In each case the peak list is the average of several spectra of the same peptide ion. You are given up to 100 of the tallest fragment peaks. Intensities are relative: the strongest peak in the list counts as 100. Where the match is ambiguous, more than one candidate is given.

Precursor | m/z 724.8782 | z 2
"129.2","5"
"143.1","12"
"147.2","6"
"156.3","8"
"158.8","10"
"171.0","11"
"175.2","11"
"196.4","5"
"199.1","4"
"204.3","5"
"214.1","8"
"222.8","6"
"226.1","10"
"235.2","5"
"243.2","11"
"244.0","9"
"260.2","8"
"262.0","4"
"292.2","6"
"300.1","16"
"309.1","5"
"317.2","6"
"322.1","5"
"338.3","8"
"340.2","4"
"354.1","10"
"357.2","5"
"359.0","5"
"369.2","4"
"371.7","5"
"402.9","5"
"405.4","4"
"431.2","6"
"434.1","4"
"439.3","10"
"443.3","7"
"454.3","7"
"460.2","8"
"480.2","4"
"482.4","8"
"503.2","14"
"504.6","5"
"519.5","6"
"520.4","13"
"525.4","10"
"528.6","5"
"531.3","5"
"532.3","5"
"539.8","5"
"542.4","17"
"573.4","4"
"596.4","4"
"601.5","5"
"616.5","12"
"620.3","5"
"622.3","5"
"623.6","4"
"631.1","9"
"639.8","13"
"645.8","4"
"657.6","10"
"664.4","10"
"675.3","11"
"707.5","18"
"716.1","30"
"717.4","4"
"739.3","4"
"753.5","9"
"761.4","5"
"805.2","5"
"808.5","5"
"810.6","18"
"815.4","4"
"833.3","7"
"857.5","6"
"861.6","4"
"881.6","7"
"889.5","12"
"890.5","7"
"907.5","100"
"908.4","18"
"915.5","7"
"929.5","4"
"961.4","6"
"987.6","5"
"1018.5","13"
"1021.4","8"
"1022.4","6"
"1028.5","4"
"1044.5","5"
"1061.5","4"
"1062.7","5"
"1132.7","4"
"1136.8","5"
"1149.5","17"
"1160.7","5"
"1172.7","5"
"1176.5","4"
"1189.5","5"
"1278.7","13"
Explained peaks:
907.5 → y8
716.1 → parent-H2O^2+
908.4 → y8 iso1
810.6 → y7
542.4 → b5
1149.5 → y10
300.1 → b3
503.2 → y4
1278.7 → y11
639.8 → y11^2+
1018.5 → y9-NH3
143.1 → a2
889.5 → y8-H2O
616.5 → y5
171.0 → b2
243.2 → y2-NH3
675.3 → y12^2+
525.4 → b5-NH3
753.5 → y6
260.2 → y2
833.3 → b8
147.2 → y1
622.3 → b6-NH3
1189.5 → b11
1044.5 → b10-NH3
129.2 → y1-H2O
1132.7 → y10-NH3
1061.5 → b10
929.5 → b9-NH3
815.4 → b8-H2O
Peptide: VAENQPGHIDQIK - 0.99
Elemental formula: C62H101N19O21 | Theoretical neutral mass: 1447.7419 Da | Intensity explained: 49% | Species: Escherichia coli | Order not shown by the fragments: N4-Q5

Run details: The sample derives from Escherichia coli. Dissociation method: HCD. Expect fragment mass errors of up to 0.5 m/z.